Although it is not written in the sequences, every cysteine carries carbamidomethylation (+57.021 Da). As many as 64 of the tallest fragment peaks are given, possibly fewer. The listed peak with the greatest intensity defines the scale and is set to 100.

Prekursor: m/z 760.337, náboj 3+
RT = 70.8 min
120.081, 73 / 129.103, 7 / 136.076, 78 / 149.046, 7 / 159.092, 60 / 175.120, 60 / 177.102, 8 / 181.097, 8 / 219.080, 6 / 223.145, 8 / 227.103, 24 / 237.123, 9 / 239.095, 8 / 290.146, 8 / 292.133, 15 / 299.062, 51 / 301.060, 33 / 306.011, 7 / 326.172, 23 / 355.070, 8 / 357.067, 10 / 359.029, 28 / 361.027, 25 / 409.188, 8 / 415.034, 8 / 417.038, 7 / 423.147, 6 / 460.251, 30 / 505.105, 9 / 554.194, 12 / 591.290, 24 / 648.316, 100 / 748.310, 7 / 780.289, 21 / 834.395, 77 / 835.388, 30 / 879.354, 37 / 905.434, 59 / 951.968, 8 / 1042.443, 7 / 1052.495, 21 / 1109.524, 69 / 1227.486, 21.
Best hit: MSGYDPEVYQGFAWGMGIDR, probability 99%
Mods: none
Cleavages seen: 13 of 19
Protein: Phenylalanine--tRNA ligase alpha subunit (pheS, Q57AE0)
Neutral mass: 2277.989 Da
Residues whose order the peaks leave open: M1-S2, G3-D5, P6-E7, Y9-Q10, G17-I18
Peak assignments:
y6+: 648.316
imm(Y): 136.076
y7+: 834.395
imm(F): 120.081
y10+: 1109.524
y1+: 175.120
imm(W): 159.092
y8+: 905.434
b8+: 879.354
y4+: 460.251
int. PE: 227.103
y5+: 591.290
int. PEV: 326.172
y9+: 1052.495
b7+: 780.289
b11+: 1227.486
b5+: 554.194
y2+: 290.146
y7-NH3++: 409.188
b2+: 219.080

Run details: Taxon: Brucella abortus. The sample: strain: 104-M; material: cells. Digestion of the proteins employed trypsin. Spectrometer: Q Exactive.